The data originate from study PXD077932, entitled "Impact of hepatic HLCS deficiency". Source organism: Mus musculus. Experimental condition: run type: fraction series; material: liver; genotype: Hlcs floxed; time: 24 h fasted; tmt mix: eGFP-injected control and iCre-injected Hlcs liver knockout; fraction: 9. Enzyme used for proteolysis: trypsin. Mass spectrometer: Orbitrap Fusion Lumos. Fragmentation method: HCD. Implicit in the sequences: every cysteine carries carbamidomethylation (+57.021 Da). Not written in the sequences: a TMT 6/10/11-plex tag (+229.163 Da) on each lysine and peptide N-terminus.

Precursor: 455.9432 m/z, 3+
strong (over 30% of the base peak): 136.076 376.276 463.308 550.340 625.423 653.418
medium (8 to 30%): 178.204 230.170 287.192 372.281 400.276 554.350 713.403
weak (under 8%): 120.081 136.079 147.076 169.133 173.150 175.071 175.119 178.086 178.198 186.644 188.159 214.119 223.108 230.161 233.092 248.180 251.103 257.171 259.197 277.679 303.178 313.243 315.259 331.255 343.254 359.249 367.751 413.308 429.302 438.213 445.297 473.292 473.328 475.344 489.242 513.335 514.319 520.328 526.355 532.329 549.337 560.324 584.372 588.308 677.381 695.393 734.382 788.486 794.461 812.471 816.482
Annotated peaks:
- 376.276: y1 +K
- 463.308: y2 +S
- 550.340: y3 +S
- 713.403: y4 +Y
- 812.471: y5 +V
- 287.192: b1 +G
- 400.276: b2 +I
- 554.350: b4 +GP
- 653.418: b5 +V
- 816.482: b6 +Y
- 359.249: y1-17
- 445.297: y2-18
- 532.329: y3-18
- 695.393: y4-18
- 794.461: y5-18
- 259.197: a1
- 372.281: a2
- 429.302: a3
- 526.355: a4
- 625.423: a5
- 788.486: a6
- 147.076: int SS-28
- 175.071: int SS
- 223.108: int YS-28
- 233.092: int YS-18
- 251.103: int YS
- 136.076: immonium Y
- 230.170: cleaved tag
Peptide matches:
* GIGPVYSSK - near certain
Modified residues: only the fixed ones | Molecular formula: C57[13C]8H106N12[15N]2O17 | Calculated mass: 1364.8069 Da | Precursor error: +0.6 ppm | Matched intensity: 86% | Neutral mass: 1364.808 Da